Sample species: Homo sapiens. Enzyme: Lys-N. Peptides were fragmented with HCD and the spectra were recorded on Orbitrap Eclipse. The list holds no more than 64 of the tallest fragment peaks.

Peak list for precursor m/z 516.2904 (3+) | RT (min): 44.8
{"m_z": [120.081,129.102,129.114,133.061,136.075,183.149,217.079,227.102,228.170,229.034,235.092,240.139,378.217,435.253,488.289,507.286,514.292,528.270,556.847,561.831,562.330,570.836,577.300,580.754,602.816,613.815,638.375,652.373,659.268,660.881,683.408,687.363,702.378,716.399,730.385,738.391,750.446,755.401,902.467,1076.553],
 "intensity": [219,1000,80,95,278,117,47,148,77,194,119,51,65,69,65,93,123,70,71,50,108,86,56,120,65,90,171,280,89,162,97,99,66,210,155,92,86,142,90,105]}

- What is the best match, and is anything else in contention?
  KVKTDDIARIYQP
Probability: 99%

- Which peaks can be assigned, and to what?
  129.114 R immonium | 136.075 Y immonium | 227.102 y2-NH3 | 228.170 b2 | 514.292 b9^2 | 561.831 b10-H2O^2 | 562.330 b10-NH3^2 | 570.836 b10^2 | 652.373 b11^2 | 687.363 b6 | 716.399 b12^2 | 730.385 y6-NH3